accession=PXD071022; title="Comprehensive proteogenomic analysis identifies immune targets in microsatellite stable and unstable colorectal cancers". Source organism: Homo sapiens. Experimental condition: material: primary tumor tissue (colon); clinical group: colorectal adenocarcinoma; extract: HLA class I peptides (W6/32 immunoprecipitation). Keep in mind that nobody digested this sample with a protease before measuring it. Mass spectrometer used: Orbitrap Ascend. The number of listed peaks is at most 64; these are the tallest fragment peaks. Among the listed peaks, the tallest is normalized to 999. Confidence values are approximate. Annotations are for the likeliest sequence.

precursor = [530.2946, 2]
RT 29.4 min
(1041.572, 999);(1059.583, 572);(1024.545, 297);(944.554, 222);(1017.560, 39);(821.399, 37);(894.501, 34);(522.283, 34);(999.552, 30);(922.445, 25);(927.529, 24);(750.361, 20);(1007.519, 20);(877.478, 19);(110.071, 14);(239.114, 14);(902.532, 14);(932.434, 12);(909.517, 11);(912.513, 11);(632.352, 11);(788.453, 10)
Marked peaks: {"632.352": "y6", "788.453": "y7", "877.478": "b8-NH3", "894.501": "b8", "927.529": "y8-NH3", "944.554": "y8", "1059.583": "p"}
Match: DRRGRPVGF
Certainty: 0.90
Backbone bonds with an ion: 4 of 8